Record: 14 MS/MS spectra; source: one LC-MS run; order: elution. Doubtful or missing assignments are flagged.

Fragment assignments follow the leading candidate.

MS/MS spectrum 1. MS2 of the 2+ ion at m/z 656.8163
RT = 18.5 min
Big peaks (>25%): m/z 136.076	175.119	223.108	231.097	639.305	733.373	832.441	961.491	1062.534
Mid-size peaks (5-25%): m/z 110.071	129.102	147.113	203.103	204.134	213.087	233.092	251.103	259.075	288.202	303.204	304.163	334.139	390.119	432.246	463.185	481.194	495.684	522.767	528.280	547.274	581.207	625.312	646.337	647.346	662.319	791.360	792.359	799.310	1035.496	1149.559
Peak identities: 129.102 = y1-H2O | 136.076 = immonium Y | 147.113 = y1 | 203.103 = int TE-CO | 213.087 = int TE-H2O | 223.108 = a2 | 231.097 = int TE | 233.092 = b2-H2O | 251.103 = b2 | 334.139 = b3-H2O | 432.246 = y3 | 463.185 = b4-H2O | 481.194 = b4 | 522.767 = y9-H2O 2+ | 547.274 = y4 | 646.337 = y5 | 733.373 = y6 | 832.441 = y7 | 961.491 = y8 | 1062.534 = y9 | 1149.559 = y10
Peptide: YSTEVSVDE(cam)VK
Confidence: 0.40
Competing matches: YSTEVSVDEVK(cam), 0.15; something else, 0.45
The fragments leave the site open.

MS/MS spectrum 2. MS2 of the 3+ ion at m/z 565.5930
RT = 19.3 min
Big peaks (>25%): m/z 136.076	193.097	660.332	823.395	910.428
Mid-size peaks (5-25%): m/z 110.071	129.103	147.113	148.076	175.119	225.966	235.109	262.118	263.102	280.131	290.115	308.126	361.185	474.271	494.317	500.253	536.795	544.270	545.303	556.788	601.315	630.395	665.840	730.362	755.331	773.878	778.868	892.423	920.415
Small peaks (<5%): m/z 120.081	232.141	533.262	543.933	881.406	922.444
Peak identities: 175.119 = y1 | 232.141 = y2 | 361.185 = y3 | 536.795 = y9 2+ | 543.933 = precursor-CH4SO 3+ | 544.270 = precursor-CH4SO 3+ 13C | 601.315 = y10 2+ | 665.840 = y11 2+ | 730.362 = y12 2+ | 773.878 = y13 2+
Peptide: M(ox)SEEELRELEAEGR picked at isotope +1
Confidence: 0.90
Competing matches: none in contention

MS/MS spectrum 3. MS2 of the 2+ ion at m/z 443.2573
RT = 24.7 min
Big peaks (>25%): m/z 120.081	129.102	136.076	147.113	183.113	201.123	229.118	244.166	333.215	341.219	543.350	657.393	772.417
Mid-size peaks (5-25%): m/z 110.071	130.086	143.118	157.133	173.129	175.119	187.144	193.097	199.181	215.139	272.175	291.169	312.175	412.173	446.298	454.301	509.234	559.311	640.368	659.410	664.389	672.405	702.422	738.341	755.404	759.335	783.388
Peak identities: 129.102 = y1-H2O | 130.086 = y1-NH3 | 147.113 = y1 | 201.123 = a2 | 215.139 = y4-NH3 2+ | 229.118 = b2 | 333.215 = y3 | 446.298 = y4 | 543.350 = y5 | 640.368 = y6-NH3 | 657.393 = y6 | 772.417 = y7
Peptide: LDNPLSVK
Confidence: 0.95
Competing matches: none in contention

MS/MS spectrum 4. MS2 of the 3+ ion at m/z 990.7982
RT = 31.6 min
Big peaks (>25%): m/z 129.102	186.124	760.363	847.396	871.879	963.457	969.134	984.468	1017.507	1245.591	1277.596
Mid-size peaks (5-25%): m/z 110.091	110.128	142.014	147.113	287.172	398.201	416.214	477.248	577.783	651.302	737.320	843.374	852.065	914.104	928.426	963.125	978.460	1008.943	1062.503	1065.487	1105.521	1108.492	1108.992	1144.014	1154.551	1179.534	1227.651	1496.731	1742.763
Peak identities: 129.102 = y1-H2O | 147.113 = y1 | 186.124 = int GK | 287.172 = int TGK | 398.201 = b4-H2O | 416.214 = b4 | 477.248 = y4 | 577.783 = y11 2+ | 651.302 = y12 2+ | 737.320 = y14 2+ | 760.363 = y7 | 843.374 = y16 2+ | 847.396 = y8 | 871.879 = y17 2+ | 928.426 = y18 2+ | 969.134 = precursor-CH4SO 3+ | 984.468 = precursor-H2O 3+ | 1017.507 = y10 | 1105.521 = b22 2+ | 1108.492 = y21 2+ | 1108.992 = y21 2+ 13C | 1144.014 = y22 2+ | 1154.551 = y11 | 1179.534 = y23 2+ | 1227.651 = b12 | 1245.591 = y25-CH4SO 2+ | 1277.596 = y25 2+ | 1496.731 = b15 | 1742.763 = y17
Peptide: ETGKPVAASLC(cam)IGPDGDM(ox)HGISPGEC(cam)AVK picked at isotope +1
Confidence: 0.99
Competing matches: none in contention

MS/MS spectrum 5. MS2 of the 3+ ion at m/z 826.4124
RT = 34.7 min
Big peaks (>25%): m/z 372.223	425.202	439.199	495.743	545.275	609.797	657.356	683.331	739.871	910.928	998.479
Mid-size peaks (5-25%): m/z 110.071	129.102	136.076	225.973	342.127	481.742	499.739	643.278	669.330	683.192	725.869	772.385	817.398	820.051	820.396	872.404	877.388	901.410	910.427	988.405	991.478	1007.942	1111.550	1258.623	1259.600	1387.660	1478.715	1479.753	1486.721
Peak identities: 110.071 = immonium H | 129.102 = y1-H2O | 342.127 = int PED | 372.223 = y3 | 439.199 = b7 2+ | 495.743 = b8 2+ | 499.739 = y9 2+ | 545.275 = b9 2+ | 609.797 = b10 2+ | 643.278 = b5 | 657.356 = y6 | 683.331 = b11 2+ | 739.871 = b12 2+ | 772.385 = y7 | 820.396 = precursor-NH3 3+ | 877.388 = b7 | 901.410 = y8 | 910.427 = b15 2+ | 910.928 = b15 2+ 13C | 998.479 = y9 | 1111.550 = y10 | 1258.623 = y11 | 1387.660 = y12 | 1478.715 = b12 | 1486.721 = y13
Peptide: RNEENPHIVEFLPEDPSTPQK picked at isotope +1
Confidence: 0.99
Competing matches: none in contention

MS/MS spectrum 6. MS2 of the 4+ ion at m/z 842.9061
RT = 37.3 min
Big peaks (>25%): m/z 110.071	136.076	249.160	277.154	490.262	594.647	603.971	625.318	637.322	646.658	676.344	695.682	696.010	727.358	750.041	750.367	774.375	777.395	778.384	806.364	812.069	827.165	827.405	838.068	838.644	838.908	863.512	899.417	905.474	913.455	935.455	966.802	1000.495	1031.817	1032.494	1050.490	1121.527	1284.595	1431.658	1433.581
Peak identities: 110.071 = immonium H | 136.076 = immonium Y | 249.160 = a2 | 277.154 = b2 | 490.262 = y4 | 646.658 = b17 3+ | 676.344 = y5 | 695.682 = b18 3+ | 696.010 = b18 3+ 13C | 750.041 = b19 3+ | 777.395 = y6 | 812.069 = b21 3+ | 838.644 = precursor-NH3 4+ | 935.455 = y8 | 1032.494 = y9-H2O | 1050.490 = y9 | 1121.527 = y10 | 1284.595 = y11 | 1431.658 = y12
Peptide: YIAHTTGETVVRPVM(ox)HEFYADSATWTVDR
Confidence: 0.85
Competing matches: something else, 0.15

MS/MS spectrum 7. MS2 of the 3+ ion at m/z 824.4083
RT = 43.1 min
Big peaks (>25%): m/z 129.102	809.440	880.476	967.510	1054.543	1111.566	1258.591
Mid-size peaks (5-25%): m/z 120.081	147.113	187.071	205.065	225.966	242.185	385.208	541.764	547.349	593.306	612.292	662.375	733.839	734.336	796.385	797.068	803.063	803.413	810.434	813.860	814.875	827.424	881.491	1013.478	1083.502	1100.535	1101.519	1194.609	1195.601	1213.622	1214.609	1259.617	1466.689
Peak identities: 120.081 = immonium F | 129.102 = y1-H2O | 147.113 = y1 | 187.071 = int AD | 205.065 = int M(ox)G | 242.185 = b2 | 541.764 = b10-H2O 2+ | 547.349 = y5 | 662.375 = y6 | 809.440 = y7 | 827.424 = b7 | 880.476 = y8 | 967.510 = y9 | 1013.478 = b9 | 1054.543 = y10 | 1083.502 = b10-NH3 | 1100.535 = b10 | 1111.566 = y11 | 1194.609 = y12-CH4SO | 1195.601 = b11-H2O | 1213.622 = b11 | 1258.591 = y12
Peptide: LKDLN(deam)NQADSLM(ox)GSSAFDTSLVK
Confidence: 0.45
Competing matches: LKDLNN(deam)QADSLM(ox)GSSAFDTSLVK, 0.45
The fragments leave the site open.

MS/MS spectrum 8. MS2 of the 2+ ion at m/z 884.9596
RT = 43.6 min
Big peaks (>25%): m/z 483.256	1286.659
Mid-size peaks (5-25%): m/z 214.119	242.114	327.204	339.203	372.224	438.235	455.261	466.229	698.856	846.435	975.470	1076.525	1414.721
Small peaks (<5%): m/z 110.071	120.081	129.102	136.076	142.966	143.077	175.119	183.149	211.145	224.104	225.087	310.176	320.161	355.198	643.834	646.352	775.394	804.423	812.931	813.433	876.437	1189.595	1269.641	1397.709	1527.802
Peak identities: 175.119 = y1 | 183.149 = int PL-CO | 211.145 = int PL | 214.119 = a2 | 224.104 = b2-H2O | 242.114 = b2 | 327.204 = a3 | 339.203 = int PLQ | 355.198 = b3 | 455.261 = a4 | 466.229 = b4-NH3 | 483.256 = b4 | 643.834 = y11 2+ | 646.352 = y5 | 698.856 = y12-H2O 2+ | 775.394 = y6 | 804.423 = y14-NH3 2+ | 812.931 = y14 2+ | 813.433 = y14 2+ 13C | 846.435 = y7 | 876.437 = precursor-NH3 2+ | 975.470 = y8 | 1076.525 = y9 | 1269.641 = y11-NH3 | 1286.659 = y11 | 1414.721 = y12 | 1527.802 = y13
Peptide: (cam)-SPLQPLTEAETEQLR
Confidence: 0.80
Competing matches: something else, 0.20

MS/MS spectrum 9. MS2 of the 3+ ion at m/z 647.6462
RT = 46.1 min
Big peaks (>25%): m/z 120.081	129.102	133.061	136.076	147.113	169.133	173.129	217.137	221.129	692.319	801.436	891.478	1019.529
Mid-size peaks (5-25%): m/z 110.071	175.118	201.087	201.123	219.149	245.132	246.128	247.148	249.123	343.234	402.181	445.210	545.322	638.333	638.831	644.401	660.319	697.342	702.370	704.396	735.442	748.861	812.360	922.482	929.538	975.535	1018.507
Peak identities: 110.071 = immonium H | 175.118 = y1 | 217.137 = a2 | 245.132 = b2 | 445.210 = b4 | 660.319 = y12-CH4SO 2+ | 692.319 = y12 2+ | 697.342 = y6 | 748.861 = y13 2+ | 812.360 = y7
Peptide: IMAELPDVLM(ox)N(deam)GHAEQR
Confidence: 0.85
Competing matches: something else, 0.15

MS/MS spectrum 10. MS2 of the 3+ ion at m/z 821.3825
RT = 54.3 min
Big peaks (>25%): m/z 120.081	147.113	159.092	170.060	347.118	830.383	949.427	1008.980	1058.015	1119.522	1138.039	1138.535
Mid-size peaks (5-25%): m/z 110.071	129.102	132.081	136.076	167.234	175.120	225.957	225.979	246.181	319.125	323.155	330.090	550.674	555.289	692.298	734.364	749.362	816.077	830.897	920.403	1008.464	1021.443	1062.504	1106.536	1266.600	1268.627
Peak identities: 110.071 = immonium H | 120.081 = immonium F | 129.102 = y1-H2O | 147.113 = y1 | 159.092 = immonium W | 246.181 = y2 | 319.125 = a2 | 347.118 = b2 | 749.362 = y6 | 830.383 = y14 2+ | 949.427 = y8 | 1008.464 = y17 2+ | 1058.015 = y18 2+ | 1062.504 = y9 | 1119.522 = y10 | 1138.039 = y19 2+ | 1138.535 = y19 2+ 13C | 1266.600 = y11
Peptide: WC(cam)VDQLHQQFGLEAC(cam)DDIVK picked at isotope +1
Confidence: 0.99
Competing matches: none in contention

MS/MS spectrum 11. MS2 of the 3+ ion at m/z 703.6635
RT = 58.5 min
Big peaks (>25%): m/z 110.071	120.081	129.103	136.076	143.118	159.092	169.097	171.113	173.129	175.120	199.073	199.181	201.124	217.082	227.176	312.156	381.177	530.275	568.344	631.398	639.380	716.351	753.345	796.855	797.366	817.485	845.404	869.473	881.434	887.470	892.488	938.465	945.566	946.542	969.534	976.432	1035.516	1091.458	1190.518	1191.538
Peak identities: 110.071 = immonium H | 120.081 = immonium F | 169.097 = int PA | 173.129 = int SL-CO | 175.120 = y1 | 199.073 = b2-H2O | 201.124 = int SL | 217.082 = b2 | 312.156 = b3-H2O | 530.275 = y4 | 716.351 = y6 | 753.345 = y13 2+ | 796.855 = y14 2+ | 845.404 = y7 | 976.432 = y8 | 1091.458 = y9 | 1190.518 = y10
Peptide: ESLSVSPAFVDMEADFHAR picked at isotope +1
Confidence: 0.99
Competing matches: none in contention

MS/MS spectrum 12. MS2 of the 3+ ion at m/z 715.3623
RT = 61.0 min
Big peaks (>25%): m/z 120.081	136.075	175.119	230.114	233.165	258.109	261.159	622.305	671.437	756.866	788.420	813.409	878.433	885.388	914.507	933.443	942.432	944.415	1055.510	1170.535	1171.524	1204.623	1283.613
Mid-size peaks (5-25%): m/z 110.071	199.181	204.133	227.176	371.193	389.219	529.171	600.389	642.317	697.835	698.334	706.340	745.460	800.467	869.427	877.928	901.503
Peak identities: 110.071 = immonium H | 120.081 = immonium F | 175.119 = y1 | 230.114 = int TQ | 233.165 = a2 | 258.109 = int QE | 261.159 = b2 | 371.193 = int LQE | 389.219 = b3 | 642.317 = y12 2+ | 697.835 = y13-NH3 2+ | 698.334 = y13-NH3 2+ 13C | 706.340 = y13 2+ | 756.866 = y14 2+ | 813.409 = y15 2+ | 869.427 = y16-NH3 2+ | 877.928 = y16 2+ | 878.433 = y16 2+ 13C | 885.388 = y8 | 933.443 = y17-NH3 2+ | 942.432 = y9 | 1055.510 = y10 | 1170.535 = y11 | 1283.613 = y12
Peptide: FLQELTQLDLGGLGGHC(cam)ER picked at isotope +1
Confidence: 0.99
Competing matches: none in contention

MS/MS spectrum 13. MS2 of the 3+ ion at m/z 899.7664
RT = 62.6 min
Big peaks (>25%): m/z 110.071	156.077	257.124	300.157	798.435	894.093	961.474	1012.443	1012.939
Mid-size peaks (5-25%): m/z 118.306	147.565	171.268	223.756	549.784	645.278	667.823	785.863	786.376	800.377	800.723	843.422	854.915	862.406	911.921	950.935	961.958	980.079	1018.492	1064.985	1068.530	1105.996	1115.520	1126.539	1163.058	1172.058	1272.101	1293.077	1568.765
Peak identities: 110.071 = immonium H | 156.077 = y1 | 257.124 = y2 | 300.157 = b3 | 549.784 = y9 2+ | 645.278 = b6-H2O | 785.863 = y14 2+ | 798.435 = y7 | 800.377 = b15 2+ | 894.093 = precursor-NH3 3+ | 911.921 = y16 2+ | 961.474 = y17 2+ | 1068.530 = y19 2+ | 1105.996 = b20-H2O 2+ | 1163.058 = b21-NH3 2+
Peptide: LGEFDTLVDHGNEATHYVETIVTH
Confidence: 0.90
Competing matches: none in contention

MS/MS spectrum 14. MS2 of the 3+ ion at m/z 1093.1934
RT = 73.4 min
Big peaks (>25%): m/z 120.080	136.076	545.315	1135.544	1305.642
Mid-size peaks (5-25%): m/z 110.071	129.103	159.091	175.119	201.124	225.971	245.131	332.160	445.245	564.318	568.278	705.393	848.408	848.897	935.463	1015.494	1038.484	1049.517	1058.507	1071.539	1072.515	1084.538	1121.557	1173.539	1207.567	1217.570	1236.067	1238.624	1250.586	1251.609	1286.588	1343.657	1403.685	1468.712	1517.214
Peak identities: 120.080 = immonium F | 129.103 = y1-H2O | 136.076 = immonium Y | 245.131 = b2 | 332.160 = b3 | 445.245 = int PSFI | 545.315 = y5 | 568.278 = y10 2+ | 705.393 = b6 | 1038.484 = y9 | 1071.539 = b19 2+ | 1121.557 = b10 | 1135.544 = y10 | 1236.067 = y22 2+ | 1250.586 = b11 | 1286.588 = y23 2+ | 1305.642 = y12 | 1468.712 = y13
Peptide: FPSFILTEGEESKDDIYGLPSNEYPGLMK picked at isotope +1
Confidence: 0.90
Competing matches: none in contention

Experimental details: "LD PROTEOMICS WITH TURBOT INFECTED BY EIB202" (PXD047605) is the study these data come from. Origin (species): Scophthalmus maximus. Conditions of this sample: material: liver lipid droplets; time: 48 hours post-injection; treatment: PBS injection (control). The protein sample was treated with trypsin for digestion. Spectra were recorded on Q Exactive HF using HCD fragmentation.